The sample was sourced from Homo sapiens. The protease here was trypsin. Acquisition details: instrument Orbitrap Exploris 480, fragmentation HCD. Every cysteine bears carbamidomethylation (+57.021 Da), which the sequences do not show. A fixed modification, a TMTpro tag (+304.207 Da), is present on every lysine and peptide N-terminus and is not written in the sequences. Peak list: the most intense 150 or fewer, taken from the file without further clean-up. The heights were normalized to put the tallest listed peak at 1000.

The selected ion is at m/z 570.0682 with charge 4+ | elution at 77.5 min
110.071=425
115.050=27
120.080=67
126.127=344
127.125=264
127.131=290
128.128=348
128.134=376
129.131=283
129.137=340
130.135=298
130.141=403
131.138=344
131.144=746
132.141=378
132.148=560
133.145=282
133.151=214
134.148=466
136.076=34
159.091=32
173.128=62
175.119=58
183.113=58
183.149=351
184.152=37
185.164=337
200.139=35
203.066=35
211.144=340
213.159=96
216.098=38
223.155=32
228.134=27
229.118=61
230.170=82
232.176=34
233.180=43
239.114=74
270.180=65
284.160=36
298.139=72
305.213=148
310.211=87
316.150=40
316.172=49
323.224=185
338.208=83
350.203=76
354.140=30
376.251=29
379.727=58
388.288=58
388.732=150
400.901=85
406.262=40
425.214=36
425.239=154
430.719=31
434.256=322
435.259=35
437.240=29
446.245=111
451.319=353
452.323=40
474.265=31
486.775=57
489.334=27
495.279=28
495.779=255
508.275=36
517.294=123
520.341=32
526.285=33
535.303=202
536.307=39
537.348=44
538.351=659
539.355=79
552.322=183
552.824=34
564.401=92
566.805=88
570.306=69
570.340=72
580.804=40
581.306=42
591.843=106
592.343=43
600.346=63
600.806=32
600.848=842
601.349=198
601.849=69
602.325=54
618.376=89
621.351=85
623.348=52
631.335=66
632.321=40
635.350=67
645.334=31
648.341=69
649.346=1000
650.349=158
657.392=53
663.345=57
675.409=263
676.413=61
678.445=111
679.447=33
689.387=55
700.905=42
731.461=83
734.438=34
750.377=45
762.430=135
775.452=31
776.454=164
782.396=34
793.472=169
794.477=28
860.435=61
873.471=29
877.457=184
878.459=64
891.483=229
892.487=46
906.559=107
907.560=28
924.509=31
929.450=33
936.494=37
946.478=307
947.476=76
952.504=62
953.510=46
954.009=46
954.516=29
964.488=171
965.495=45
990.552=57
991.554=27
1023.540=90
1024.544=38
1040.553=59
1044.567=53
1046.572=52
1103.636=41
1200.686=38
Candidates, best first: {"ETNLDSLPLVDTHSK": 0.99}
Modifications: only the fixed ones | Calculated mass: 2276.2509 Da | Protein: Vimentin (VIM, P08670) | Location: 425-439 | Taxon: Homo sapiens | Order taken from the database: none
Annotated peaks:
b3 649.346
y8++ 600.848
reporter 131.144
y2 538.351
reporter 132.148
reporter 134.148
imm H 110.071
reporter 130.141
reporter 132.141
reporter 128.134
y1 451.319
int(LP-CO) 183.149
reporter 128.128
reporter 126.127
reporter 131.138
reporter 129.137
int(LP) 211.144
int(LV-CO) 185.164
b1 434.256
b6-H2O 946.478
reporter 130.135
reporter 127.131
reporter 129.131
reporter 133.145
reporter 127.125
y3 675.409
y6++ 495.779
y5 891.483
reporter 133.151
b2 535.303
y8++ 13C 601.349
b5 877.457
y7++ 552.322
b6 964.488
y4 776.454
b3 13C 650.349
int(PLVD) 425.239
y4++ 388.732
whole tag 305.213
b4 762.430
b2-H2O 517.294
y5++ 446.245
y8-H2O++ 591.843
int(LV) 213.159
int(PLV) 310.211
a3 621.351
y8+++ 400.901
y3++ 338.208
y2 13C 539.355
b6-H2O 13C 947.476
int(TH) 239.114
int(LDS-H2O) 298.139
y8++ 13C2 601.849
b3-H2O 631.335
b5 13C 878.459
y3 13C 676.413
int(LD) 229.118
b5-NH3 860.435
y4-H2O++ 379.727
int(PLVDTH) 663.345
y6 990.552
y6-H2O++ 486.775
y9++ 657.392
y5 13C 892.487
b6 13C 965.495
y8-H2O++ 13C 592.343
y10++ 700.905
y7 1103.636
b3-NH3 632.321
int(LDS) 316.150
a1 406.262
y1 13C 452.323
b2 13C 536.307
int(TN) 216.098
y8 1200.686
int(LP-CO) 13C 184.152
a6 936.494
int(DS) 203.066
b1 13C 435.259
int(NL-CO) 200.139
y7++ 13C 552.824
a4 734.438
int(PLVDT) 526.285
y2-H2O 520.341
int(DTH) 354.140
y5-H2O++ 437.240
y5-H2O 873.471
y6 13C 991.554
int(NL) 228.134